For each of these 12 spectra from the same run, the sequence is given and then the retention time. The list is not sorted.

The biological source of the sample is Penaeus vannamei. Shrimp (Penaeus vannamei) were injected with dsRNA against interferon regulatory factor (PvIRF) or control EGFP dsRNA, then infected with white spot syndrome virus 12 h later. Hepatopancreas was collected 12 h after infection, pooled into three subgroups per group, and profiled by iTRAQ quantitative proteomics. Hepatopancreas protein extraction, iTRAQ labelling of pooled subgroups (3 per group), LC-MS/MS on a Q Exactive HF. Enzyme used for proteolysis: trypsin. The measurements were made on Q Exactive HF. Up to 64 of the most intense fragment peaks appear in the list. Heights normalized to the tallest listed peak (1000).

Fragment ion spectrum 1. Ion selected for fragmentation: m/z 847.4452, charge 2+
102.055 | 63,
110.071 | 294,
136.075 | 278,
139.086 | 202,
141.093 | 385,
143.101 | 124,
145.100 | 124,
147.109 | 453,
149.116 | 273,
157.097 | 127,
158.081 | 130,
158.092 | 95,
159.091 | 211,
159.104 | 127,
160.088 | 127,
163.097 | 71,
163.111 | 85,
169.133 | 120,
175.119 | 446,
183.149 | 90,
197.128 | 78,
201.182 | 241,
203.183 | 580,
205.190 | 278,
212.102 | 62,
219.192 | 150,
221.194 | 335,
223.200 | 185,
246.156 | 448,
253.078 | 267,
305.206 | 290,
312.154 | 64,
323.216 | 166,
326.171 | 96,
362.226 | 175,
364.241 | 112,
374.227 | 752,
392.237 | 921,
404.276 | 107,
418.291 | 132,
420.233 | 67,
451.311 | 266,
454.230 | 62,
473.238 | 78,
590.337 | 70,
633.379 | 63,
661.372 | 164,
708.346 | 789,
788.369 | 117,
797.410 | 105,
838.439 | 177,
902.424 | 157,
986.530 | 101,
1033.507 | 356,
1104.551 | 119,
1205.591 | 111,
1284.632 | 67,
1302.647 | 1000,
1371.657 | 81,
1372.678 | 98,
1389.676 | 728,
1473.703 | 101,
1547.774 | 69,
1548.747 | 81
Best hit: [iTRAQ8plex]-SPTAPLDFWEAR
Estimated probability: 0.99
Ions assigned: 102.055 = imm(E), 158.092 = y1-NH3, 159.091 = imm(W), 175.119 = y1, 246.156 = y2, 326.171 = PLD internal, 392.237 = b1, 473.238 = PLDF internal, 590.337 = b3, 661.372 = b4, 708.346 = y5, 838.439 = parent-H2O++, 986.530 = b7, 1033.507 = y8, 1104.551 = y9, 1205.591 = y10, 1284.632 = y11-H2O, 1302.647 = y11
Eluted at 50.8 min

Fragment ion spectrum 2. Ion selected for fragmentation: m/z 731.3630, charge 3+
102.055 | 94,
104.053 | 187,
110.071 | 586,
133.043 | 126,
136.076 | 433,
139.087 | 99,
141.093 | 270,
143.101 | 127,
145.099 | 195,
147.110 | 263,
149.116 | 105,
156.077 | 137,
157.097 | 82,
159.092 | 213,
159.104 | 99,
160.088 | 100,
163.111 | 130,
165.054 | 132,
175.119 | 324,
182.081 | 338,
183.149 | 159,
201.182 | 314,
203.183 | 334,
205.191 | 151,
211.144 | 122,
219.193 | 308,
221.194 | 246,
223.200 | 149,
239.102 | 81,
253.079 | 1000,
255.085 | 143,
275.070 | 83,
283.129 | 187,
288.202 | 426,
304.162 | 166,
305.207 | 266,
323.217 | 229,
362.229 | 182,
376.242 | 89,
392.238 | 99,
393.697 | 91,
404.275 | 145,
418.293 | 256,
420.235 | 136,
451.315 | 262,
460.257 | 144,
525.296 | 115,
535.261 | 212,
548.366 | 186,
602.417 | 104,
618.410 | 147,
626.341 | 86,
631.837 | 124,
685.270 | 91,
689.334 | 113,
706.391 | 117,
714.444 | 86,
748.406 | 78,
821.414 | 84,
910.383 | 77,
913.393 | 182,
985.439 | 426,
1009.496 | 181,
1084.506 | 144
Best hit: [iTRAQ8plex]-GYTEDDVVSTDFVGDIR
Estimated probability: 0.99
Ions assigned: 102.055 = imm(E), 136.076 = imm(Y), 175.119 = y1, 288.202 = y2, 362.229 = b1, 460.257 = y4, 525.296 = b2, 626.341 = b3, 706.391 = y6, 821.414 = y7, 985.439 = b6, 1009.496 = y9, 1084.506 = b7
Eluted at 46.2 min

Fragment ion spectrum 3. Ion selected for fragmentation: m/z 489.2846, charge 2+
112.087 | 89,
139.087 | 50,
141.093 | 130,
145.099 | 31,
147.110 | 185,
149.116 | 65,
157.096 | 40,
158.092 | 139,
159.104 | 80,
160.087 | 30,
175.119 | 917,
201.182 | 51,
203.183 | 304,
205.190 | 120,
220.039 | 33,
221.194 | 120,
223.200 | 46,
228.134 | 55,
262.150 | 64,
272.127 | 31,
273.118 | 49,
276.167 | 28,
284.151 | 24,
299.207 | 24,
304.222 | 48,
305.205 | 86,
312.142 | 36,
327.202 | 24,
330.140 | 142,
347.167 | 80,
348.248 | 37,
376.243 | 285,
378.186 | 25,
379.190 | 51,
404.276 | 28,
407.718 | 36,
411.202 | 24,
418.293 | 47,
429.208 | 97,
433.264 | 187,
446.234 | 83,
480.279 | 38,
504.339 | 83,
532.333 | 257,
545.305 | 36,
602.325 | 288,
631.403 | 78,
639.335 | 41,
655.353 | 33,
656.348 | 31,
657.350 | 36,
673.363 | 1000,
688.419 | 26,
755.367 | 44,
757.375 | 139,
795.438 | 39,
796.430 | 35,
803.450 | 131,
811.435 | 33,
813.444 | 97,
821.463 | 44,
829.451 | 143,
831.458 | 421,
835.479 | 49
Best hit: [iTRAQ8plex]-AGVVGDR
Estimated probability: 0.99
Ions assigned: 112.087 = imm(R-NH3), 157.096 = GV internal, 158.092 = y1-NH3, 175.119 = y1, 273.118 = y2-NH3, 330.140 = y3-NH3, 347.167 = y3, 348.248 = a1, 376.243 = b1, 429.208 = y4-NH3, 433.264 = b2, 446.234 = y4, 480.279 = parent-H2O++, 504.339 = a3, 532.333 = b3, 545.305 = y5, 602.325 = y6, 631.403 = b4, 688.419 = b5, 803.450 = b6
Eluted at 19.2 min

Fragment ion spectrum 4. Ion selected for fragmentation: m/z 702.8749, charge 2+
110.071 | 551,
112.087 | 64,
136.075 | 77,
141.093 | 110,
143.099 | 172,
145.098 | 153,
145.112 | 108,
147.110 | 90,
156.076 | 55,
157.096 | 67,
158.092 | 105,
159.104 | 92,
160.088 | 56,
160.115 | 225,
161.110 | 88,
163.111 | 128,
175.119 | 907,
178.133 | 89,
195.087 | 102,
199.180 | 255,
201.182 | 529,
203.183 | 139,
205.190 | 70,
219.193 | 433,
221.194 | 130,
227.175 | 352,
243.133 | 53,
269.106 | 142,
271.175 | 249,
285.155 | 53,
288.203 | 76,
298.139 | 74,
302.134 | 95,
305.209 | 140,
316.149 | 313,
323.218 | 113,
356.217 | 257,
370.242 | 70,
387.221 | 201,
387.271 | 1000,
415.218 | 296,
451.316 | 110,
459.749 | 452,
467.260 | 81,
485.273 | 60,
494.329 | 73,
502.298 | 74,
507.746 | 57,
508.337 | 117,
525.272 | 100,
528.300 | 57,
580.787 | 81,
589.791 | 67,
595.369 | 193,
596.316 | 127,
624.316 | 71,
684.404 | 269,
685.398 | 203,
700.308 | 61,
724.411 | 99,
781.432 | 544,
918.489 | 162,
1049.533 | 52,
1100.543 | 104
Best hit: LLEMHGESGK[iTRAQ8plex]
Estimated probability: 0.99
Ions assigned: 110.071 = imm(H), 199.180 = a2, 227.175 = b2, 356.217 = b3, 451.316 = y1, 459.749 = y6++, 508.337 = y2, 525.272 = y7++, 580.787 = y8-H2O++, 589.791 = y8++, 595.369 = y3, 596.316 = a5, 624.316 = b5, 724.411 = y4, 781.432 = y5, 918.489 = y6, 1049.533 = y7
Eluted at 23.7 min

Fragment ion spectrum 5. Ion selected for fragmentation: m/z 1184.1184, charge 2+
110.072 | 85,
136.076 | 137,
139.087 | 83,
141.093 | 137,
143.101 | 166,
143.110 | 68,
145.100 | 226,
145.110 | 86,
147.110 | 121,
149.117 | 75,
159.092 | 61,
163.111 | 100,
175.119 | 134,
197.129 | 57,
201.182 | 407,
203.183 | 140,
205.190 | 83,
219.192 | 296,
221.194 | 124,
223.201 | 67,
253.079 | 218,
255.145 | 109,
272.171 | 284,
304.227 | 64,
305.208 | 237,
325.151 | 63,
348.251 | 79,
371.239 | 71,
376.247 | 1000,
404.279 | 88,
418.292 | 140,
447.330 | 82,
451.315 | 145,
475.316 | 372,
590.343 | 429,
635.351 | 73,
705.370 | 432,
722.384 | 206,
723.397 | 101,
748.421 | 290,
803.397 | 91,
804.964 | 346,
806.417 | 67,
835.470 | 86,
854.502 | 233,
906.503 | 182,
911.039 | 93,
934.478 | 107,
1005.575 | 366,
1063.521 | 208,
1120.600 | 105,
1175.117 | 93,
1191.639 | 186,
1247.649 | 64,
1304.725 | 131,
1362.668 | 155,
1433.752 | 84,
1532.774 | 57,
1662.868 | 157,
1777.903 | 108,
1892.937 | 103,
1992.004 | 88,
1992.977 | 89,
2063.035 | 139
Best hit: [iTRAQ8plex]-AVDDTQEIADVAISTYVPR
Estimated probability: 0.99
Ions assigned: 136.076 = imm(Y), 175.119 = y1, 197.129 = VP internal, 255.145 = y2-NH3, 272.171 = y2, 348.251 = a1, 371.239 = y3, 376.247 = b1, 475.316 = b2, 590.343 = b3, 635.351 = y5, 705.370 = b4, 722.384 = y6, 806.417 = b5, 835.470 = y7, 906.503 = y8, 934.478 = b6, 1005.575 = y9, 1063.521 = b7, 1120.600 = y10, 1175.117 = parent-H2O++, 1191.639 = y11, 1247.649 = b9, 1304.725 = y12, 1362.668 = b10, 1433.752 = y13, 1532.774 = b12, 1662.868 = y15, 1777.903 = y16, 1892.937 = y17, 1992.004 = y18
Eluted at 54.3 min

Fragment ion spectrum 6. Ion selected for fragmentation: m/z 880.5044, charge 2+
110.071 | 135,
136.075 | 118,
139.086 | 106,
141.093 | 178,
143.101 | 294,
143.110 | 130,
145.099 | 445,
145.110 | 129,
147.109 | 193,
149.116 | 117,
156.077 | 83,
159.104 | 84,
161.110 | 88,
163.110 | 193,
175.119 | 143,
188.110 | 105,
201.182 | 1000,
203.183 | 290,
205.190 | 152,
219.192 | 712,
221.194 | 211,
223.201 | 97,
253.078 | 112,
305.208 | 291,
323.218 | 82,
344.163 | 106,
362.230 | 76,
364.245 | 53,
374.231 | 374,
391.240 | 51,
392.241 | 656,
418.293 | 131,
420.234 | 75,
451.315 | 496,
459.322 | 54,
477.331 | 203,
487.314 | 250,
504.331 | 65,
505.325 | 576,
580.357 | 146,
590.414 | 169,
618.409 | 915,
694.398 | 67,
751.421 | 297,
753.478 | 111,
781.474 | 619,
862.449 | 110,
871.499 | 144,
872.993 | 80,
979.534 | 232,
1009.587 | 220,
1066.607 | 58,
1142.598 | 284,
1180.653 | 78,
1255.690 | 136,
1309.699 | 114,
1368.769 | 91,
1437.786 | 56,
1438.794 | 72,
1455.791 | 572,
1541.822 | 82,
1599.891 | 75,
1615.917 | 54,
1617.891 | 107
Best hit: [iTRAQ8plex]-SLLYVEGNEK[iTRAQ8plex]
Estimated probability: 0.99
Ions assigned: 136.075 = imm(Y), 364.245 = a1, 392.241 = b1, 451.315 = y1, 477.331 = a2, 487.314 = b2-H2O, 505.325 = b2, 580.357 = y2, 590.414 = a3, 618.409 = b3, 694.398 = y3, 751.421 = y4, 753.478 = a4, 781.474 = b4, 862.449 = y5-H2O, 871.499 = parent-H2O++, 979.534 = y6, 1009.587 = b6, 1066.607 = b7, 1142.598 = y7, 1180.653 = b8, 1255.690 = y8, 1309.699 = b9, 1368.769 = y9
Eluted at 37.0 min

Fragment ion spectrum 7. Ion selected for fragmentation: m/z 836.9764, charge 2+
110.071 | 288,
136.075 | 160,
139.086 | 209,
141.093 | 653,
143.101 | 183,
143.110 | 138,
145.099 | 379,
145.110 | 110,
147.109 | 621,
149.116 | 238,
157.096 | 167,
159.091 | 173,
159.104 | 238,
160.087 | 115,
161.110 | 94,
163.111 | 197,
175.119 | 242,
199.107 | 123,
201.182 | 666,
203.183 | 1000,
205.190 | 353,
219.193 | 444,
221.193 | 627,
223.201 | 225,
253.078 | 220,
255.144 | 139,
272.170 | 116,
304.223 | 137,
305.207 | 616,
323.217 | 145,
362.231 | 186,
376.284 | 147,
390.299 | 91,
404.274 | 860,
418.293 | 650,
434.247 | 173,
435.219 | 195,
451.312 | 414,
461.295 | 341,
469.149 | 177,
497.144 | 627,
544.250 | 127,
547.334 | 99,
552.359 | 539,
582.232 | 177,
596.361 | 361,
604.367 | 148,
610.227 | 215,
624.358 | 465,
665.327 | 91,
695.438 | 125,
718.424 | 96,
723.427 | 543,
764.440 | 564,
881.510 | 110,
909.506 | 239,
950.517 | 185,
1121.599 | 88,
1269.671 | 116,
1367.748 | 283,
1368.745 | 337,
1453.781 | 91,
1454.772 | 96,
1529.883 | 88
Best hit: [iTRAQ8plex]-VGYVWPDTK[iTRAQ8plex]
Estimated probability: 0.99
Ions assigned: 136.075 = imm(Y), 159.091 = imm(W), 376.284 = a1, 404.274 = b1, 451.312 = y1, 461.295 = b2, 552.359 = y2, 596.361 = a3, 624.358 = b3, 695.438 = a4, 723.427 = b4, 764.440 = y4, 881.510 = a5, 909.506 = b5, 950.517 = y5, 1121.599 = b7, 1269.671 = y8
Eluted at 41.0 min

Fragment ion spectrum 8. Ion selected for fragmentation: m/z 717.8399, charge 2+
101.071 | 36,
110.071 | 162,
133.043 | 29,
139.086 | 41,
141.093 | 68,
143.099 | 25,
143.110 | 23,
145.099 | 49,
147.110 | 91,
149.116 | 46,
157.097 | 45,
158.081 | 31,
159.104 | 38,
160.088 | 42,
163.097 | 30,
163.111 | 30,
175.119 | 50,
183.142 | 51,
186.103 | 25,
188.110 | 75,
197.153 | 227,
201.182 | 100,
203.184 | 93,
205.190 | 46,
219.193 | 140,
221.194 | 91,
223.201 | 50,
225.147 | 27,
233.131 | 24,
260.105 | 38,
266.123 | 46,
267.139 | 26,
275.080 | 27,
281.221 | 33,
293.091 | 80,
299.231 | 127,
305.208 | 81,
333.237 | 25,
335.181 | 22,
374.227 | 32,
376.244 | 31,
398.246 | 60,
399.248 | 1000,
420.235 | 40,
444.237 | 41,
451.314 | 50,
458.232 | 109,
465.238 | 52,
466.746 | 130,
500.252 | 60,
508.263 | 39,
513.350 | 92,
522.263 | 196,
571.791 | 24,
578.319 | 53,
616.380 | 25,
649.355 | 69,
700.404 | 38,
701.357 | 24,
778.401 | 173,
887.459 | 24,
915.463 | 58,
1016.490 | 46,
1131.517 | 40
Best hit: [iTRAQ8plex]-C[Carbamidomethyl]IAEHQVC[Carbamidomethyl]N
Estimated probability: 0.99
Ions assigned: 101.071 = imm(Q), 110.071 = imm(H), 133.043 = imm(C(cam)), 275.080 = y2-H2O, 293.091 = y2, 305.208 = cleaved tag, 458.232 = b5++, 465.238 = b1, 522.263 = b6++, 571.791 = b7++, 578.319 = b2, 649.355 = b3, 778.401 = b4, 887.459 = a5, 915.463 = b5
Eluted at 21.8 min

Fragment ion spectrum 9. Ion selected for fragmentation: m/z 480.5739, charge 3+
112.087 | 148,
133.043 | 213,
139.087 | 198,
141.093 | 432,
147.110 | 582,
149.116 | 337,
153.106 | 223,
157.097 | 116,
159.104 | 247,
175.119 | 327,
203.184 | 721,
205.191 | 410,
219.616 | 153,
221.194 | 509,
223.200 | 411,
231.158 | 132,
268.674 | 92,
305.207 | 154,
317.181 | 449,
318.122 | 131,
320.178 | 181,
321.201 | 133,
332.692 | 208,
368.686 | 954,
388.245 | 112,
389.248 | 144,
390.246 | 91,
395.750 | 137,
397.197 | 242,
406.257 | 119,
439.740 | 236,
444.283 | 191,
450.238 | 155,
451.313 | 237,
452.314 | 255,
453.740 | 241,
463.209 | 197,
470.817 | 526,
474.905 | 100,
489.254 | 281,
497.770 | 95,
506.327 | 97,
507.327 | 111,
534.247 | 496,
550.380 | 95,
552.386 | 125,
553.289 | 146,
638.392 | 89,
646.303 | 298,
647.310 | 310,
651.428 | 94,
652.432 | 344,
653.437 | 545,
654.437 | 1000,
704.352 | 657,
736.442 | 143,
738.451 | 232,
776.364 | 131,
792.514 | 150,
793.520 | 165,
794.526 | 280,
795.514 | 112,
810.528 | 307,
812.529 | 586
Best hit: [iTRAQ8plex]-RC[Carbamidomethyl]DGLAQC[Carbamidomethyl]R
Estimated probability: 0.99
Ions assigned: 112.087 = imm(R-NH3), 133.043 = imm(C(cam)), 175.119 = y1, 231.158 = b1++, 318.122 = y2-NH3, 368.686 = b3++, 397.197 = b4++, 453.740 = b5++, 463.209 = y3, 474.905 = parent-NH3+++, 489.254 = b6++, 534.247 = y4, 553.289 = b7++, 704.352 = y6, 776.364 = b4-NH3
Eluted at 16.4 min

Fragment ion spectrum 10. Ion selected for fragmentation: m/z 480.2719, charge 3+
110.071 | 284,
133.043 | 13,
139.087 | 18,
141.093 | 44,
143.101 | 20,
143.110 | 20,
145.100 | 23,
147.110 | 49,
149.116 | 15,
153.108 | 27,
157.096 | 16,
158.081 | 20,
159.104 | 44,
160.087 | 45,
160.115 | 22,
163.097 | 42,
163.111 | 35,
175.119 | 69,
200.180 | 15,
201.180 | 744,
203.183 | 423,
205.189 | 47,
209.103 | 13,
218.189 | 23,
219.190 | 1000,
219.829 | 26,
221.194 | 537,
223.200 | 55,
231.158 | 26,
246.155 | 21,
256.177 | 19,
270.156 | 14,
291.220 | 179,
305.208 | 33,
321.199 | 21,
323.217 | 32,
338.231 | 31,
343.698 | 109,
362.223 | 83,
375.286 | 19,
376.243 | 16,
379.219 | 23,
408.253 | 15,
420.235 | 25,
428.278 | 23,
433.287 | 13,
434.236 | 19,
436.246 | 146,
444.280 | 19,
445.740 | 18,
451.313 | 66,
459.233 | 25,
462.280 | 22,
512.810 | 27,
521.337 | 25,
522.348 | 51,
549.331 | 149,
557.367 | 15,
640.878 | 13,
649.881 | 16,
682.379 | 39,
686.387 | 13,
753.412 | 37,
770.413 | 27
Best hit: [iTRAQ8plex]-MIHAC[Carbamidomethyl]AK[iTRAQ8plex]
Estimated probability: 0.99
Ions assigned: 110.071 = imm(H), 133.043 = imm(C(cam)), 305.208 = cleaved tag, 343.698 = b3++, 379.219 = b4++, 408.253 = a1, 436.246 = b1, 445.740 = y5++, 451.313 = y1, 459.233 = b5++, 521.337 = a2, 522.348 = y2, 549.331 = b2, 682.379 = y3, 686.387 = b3, 753.412 = y4
Eluted at 20.7 min

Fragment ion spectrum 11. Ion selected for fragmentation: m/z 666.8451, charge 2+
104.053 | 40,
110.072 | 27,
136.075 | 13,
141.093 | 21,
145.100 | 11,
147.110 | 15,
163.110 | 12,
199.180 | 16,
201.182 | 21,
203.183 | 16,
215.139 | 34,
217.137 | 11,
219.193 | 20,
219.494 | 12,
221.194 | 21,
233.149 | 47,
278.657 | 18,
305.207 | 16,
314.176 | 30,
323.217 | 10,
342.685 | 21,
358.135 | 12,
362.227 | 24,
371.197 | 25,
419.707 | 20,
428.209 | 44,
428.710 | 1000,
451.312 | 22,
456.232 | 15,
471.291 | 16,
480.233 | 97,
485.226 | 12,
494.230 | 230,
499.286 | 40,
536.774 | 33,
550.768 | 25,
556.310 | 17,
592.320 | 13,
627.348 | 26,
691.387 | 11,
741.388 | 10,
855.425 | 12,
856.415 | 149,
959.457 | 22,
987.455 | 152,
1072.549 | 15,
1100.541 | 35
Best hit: [iTRAQ8plex]-GHGAGGDMILT
Estimated probability: 0.99
Ions assigned: 104.053 = imm(M), 110.072 = imm(H), 215.139 = y2-H2O, 233.149 = y2, 342.685 = b5++, 362.227 = b1, 371.197 = b6++, 419.707 = b7-H2O++, 428.710 = b7++, 471.291 = a2, 485.226 = b8-H2O++, 494.230 = b8++, 499.286 = b2, 550.768 = b9++, 556.310 = b3, 627.348 = b4, 741.388 = b6, 856.415 = b7, 959.457 = a8, 987.455 = b8, 1100.541 = b9
Eluted at 31.3 min

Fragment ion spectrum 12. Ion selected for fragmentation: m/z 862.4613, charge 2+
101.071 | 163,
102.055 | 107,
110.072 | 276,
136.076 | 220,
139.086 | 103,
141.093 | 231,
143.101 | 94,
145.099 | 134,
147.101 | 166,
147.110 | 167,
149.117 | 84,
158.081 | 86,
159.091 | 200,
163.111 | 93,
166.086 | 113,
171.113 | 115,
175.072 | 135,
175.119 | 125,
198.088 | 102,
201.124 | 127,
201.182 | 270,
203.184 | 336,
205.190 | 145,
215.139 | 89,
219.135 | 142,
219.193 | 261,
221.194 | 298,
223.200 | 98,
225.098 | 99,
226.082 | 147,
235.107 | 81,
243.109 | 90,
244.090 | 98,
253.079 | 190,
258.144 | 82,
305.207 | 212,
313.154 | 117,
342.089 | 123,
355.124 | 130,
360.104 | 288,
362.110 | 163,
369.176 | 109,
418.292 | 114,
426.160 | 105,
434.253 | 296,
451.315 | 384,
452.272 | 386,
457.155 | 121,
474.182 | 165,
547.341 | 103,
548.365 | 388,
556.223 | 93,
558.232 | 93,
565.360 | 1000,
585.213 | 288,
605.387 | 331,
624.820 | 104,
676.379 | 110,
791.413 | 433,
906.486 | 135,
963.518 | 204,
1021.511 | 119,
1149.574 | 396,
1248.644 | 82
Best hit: [iTRAQ8plex]-FIPDEDQVAVSSL
Estimated probability: 0.99
Ions assigned: 101.071 = imm(Q), 102.055 = imm(E), 201.124 = y2-H2O, 219.135 = y2, 565.360 = b2, 906.486 = b5, 1021.511 = b6, 1149.574 = b7, 1248.644 = b8
Eluted at 52.8 min